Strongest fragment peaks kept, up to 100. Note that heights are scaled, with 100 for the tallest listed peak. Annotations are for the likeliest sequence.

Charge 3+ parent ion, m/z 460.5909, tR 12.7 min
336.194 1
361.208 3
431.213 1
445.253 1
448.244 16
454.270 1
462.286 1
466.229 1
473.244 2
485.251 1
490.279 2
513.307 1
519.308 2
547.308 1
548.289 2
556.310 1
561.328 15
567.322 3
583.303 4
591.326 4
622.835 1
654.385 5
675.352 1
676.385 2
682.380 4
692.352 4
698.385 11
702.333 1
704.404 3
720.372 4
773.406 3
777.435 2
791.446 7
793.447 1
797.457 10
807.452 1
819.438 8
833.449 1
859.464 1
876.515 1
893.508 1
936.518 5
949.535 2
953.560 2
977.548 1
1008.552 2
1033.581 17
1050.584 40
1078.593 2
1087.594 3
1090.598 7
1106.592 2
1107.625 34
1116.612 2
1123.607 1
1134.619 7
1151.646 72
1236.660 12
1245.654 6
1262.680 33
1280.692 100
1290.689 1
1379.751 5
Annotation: 361.208: y3, 448.244: y4, 561.328: y5, 698.385: y6, 797.457: y7, 953.560: y8, 1050.584: y9, 1151.646: y10, 1280.692: y11, 583.303: b5, 682.380: b6, 819.438: b7, 1106.592: b10, 431.213: y4-NH3, 936.518: y8-NH3, 1033.581: y9-NH3, 1134.619: y10-NH3, 567.322: y10-H2O++, 1262.680: y11-H2O, 654.385: a6, 791.446: a7, 1078.593: a10, 1379.751: precursor, 454.270: TPRV internal, 490.279: PRVH internal
Rank 1: VETPRVHISSVR 0.99
Monoisotopic mass: 1378.7681 Da
Intensity explained: 76%
Bonds covered: 10 of 11
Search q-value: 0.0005
Species: Rattus norvegicus
Order not shown by the fragments: V11-R12

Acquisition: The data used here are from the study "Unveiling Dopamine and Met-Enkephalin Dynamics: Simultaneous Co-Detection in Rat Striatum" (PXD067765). Origin (species): Rattus norvegicus. Sample details: material: striatal slice releasate; extract: C18 microbead capture. Was there a digestion step? No, the peptides were measured without protease treatment. The data come from timsTOF Pro 2.